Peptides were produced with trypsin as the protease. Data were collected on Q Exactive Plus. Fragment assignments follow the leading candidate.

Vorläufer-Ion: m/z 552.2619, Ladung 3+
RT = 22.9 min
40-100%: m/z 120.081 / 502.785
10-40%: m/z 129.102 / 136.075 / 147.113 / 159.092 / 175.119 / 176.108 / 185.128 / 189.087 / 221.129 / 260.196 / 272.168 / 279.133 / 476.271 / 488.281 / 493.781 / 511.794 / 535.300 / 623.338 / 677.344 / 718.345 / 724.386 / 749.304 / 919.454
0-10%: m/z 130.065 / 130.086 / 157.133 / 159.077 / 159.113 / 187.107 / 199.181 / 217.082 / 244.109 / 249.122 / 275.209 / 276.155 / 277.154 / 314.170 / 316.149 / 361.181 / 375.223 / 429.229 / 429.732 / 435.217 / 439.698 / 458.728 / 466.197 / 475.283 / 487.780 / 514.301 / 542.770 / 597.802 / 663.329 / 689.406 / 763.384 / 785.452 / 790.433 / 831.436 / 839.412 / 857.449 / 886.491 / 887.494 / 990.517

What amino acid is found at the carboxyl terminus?
K, lysine.

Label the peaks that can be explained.
147.113,y1
260.196,y2
375.223,y3
476.271,y4
623.338,y5
724.386,y6
839.412,y7
249.122,b2
466.197,b8 2+
129.102,y1-H2O
130.086,y1-NH3
221.129,a2
120.081,Imm-F

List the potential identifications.
FTNHTNTDTFTDIK - confident

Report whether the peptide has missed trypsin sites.
The peptide contains none.

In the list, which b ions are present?
b2 and b8.

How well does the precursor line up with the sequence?
Compared with the calculated m/z (552.2618), the error amounts to +0.2 ppm.